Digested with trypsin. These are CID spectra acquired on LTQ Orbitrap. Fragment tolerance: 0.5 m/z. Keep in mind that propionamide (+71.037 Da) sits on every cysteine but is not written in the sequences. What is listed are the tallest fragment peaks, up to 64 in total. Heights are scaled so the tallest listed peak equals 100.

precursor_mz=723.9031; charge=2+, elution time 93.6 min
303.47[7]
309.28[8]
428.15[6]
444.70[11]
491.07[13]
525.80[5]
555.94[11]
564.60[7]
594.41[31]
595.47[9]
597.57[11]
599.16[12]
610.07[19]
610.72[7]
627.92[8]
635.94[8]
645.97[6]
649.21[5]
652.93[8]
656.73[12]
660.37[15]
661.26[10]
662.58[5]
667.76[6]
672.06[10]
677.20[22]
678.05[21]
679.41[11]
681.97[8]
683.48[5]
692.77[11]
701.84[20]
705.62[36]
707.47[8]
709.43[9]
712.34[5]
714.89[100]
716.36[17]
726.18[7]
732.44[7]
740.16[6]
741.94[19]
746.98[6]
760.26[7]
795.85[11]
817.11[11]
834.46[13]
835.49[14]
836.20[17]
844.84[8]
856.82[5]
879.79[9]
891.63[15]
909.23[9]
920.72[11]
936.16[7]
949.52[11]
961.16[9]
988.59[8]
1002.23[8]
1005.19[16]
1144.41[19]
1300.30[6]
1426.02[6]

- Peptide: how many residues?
  Its length is 13 residues.

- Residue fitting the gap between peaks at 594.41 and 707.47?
  Here the gap is 113.06, a match for leucine or isoleucine (L/I) with its residue mass of 113.08.

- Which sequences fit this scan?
  QAEINALLYQGVK
Match probability: 99%

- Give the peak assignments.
  b5 555.94; y5 594.41; y5 isotope 595.47; a6 599.16; b6-17 610.07; y6 707.47; a7 712.34; parent-18^2 714.89; b7 740.16; b8-17 836.20; y9 1005.19; b10 1144.41

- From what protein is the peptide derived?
  Zinc resistance-associated protein (Defa_17690, A0ABQ0E9H5), residues 73 to 85.

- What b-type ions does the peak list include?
  b5, b7 and b10.

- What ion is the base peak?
  mz=714.89; ion=parent-18^2; description=the whole peptide after loss of water

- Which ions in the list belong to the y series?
  y5, y6 and y9.